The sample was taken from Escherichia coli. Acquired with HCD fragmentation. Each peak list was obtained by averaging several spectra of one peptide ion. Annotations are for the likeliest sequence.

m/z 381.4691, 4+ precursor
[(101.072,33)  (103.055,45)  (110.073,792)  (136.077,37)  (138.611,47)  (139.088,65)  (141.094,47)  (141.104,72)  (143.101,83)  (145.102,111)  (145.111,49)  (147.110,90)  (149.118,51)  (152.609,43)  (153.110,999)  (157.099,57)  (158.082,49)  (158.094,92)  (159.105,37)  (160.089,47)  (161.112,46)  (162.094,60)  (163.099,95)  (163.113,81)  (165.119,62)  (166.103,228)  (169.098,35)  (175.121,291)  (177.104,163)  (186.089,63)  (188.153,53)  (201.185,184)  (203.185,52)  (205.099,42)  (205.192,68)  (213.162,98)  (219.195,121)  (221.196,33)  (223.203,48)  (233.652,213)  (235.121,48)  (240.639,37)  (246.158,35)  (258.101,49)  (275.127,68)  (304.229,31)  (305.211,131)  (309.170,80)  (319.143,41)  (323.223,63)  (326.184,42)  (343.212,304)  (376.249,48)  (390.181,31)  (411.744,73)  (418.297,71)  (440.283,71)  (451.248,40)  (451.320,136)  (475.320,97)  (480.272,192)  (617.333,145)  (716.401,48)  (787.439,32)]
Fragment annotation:
ion	m/z
y(1) +R	175.12
y(2) +A	246.16
y(3) +P	343.21
y(4) +H	480.27
y(4)(2+)	240.64
y(5) +H	617.33
y(5)(2+)	309.17
y(6) +V	716.40
y(7) +A	787.44
y(8)(2+) +N	451.25
b(1) +(itraq8)-L	418.30
b(2) +G	475.32
y(1)-NH3	158.09
y(3)-NH3	326.18
internal GFN	319.14
internal GFNA	390.18
H immonium	110.07
cleaved tag	305.21
ID: (itraq8)-LGFNAVHHPAR [high, 99%]
Intensity explained: 37%
Protein: Erythronate-4-phosphate dehydrogenase (pdxB, P05459)
Taxon: Escherichia coli
Order not shown by the fragments: none